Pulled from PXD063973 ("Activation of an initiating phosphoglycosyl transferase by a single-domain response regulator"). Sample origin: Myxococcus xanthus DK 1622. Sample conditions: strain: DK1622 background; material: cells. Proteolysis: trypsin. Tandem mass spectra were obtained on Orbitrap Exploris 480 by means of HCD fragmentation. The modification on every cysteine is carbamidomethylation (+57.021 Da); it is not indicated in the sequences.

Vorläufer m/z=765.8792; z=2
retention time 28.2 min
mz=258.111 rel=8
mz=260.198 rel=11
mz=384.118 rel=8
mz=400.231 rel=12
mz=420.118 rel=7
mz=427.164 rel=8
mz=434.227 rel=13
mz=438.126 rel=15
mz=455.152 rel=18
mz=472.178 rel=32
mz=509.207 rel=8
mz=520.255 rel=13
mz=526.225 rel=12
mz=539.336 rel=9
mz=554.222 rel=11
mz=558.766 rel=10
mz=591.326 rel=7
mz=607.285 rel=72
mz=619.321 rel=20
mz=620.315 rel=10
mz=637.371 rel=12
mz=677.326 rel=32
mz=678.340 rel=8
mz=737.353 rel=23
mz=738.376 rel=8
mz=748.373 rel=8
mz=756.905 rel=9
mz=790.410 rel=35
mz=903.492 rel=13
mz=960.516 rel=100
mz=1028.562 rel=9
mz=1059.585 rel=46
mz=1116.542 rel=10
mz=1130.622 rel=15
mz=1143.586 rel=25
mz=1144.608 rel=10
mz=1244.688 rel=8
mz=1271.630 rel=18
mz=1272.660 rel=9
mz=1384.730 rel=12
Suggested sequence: DGNNAVGIIGWDATK
Confidence in the match: 0.99
Modifications: none
Chemical formula: C66H103N19O23
Precursor error: -2.3 ppm
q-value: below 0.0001
Precursor neutral mass: 1529.744 Da
Residues whose order the peaks leave open: D1-N4, G10-W11, D12-K15
Fragment assignments:
- b4-NH3, 384.118
- y4, 434.227
- b5-NH3, 455.152
- b5, 472.178
- b6-NH3, 554.222
- y6, 677.326
- y7, 790.410
- y8, 903.492
- y9, 960.516
- y10, 1059.585
- y11, 1130.622